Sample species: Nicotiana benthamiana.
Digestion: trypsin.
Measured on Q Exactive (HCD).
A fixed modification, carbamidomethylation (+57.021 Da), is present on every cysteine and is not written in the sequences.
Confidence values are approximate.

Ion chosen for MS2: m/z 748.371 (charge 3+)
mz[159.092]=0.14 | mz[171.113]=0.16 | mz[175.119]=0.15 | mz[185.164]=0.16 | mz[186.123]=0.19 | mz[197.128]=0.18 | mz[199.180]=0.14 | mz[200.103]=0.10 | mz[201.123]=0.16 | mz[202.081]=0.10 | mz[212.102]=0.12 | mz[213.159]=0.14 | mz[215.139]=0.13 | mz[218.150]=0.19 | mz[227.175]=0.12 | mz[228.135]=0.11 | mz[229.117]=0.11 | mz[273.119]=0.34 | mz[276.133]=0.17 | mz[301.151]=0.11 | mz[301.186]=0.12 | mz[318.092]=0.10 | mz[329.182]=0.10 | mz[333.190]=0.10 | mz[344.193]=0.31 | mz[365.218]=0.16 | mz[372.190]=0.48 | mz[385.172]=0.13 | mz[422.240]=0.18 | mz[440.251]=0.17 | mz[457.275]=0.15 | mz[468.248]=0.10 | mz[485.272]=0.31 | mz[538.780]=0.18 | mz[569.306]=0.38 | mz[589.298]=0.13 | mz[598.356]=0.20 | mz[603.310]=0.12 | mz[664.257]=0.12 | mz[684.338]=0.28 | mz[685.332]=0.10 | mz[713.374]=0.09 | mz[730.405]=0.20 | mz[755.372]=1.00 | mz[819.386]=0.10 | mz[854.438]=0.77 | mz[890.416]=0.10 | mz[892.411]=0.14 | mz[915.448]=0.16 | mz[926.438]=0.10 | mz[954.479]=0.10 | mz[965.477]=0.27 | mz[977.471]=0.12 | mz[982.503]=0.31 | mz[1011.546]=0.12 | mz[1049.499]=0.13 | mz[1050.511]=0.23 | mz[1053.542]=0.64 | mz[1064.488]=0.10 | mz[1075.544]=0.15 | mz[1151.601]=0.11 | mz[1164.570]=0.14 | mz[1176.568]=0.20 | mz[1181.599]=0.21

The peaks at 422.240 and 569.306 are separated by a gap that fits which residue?
Gap of 147.066 observed, consistent with residue mass 147.068 for phenylalanine (F).

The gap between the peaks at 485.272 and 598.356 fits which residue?
Delta = 113.084; match: leucine or isoleucine (L/I) (residue mass 113.084).

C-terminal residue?
The residue is lysine (K).

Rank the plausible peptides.
ASNVLLDSDFQAQVADFGFAK 0.99

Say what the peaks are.
171.113 (int VA); 185.164 (int VL-CO); 199.180 (int LL-CO); 200.103 (int QA); 201.123 (y2-NH3); 202.081 (int SN); 213.159 (int VL); 218.150 (y2); 227.175 (int LL); 228.135 (int QV); 229.117 (int LD); 273.119 (b3); 276.133 (int FQ); 301.151 (int SNV); 318.092 (int DSD); 344.193 (a4); 365.218 (y3); 372.190 (b4); 422.240 (y4); 457.275 (a5); 468.248 (b5-NH3); 485.272 (b5); 569.306 (y5); 598.356 (b6); 684.338 (y6); 713.374 (b7); 755.372 (y7); 854.438 (y8); 915.448 (b9); 965.477 (y9-NH3); 977.471 (y18-NH3^2); 982.503 (y9); 1053.542 (y10); 1164.570 (y11-NH3); 1181.599 (y11)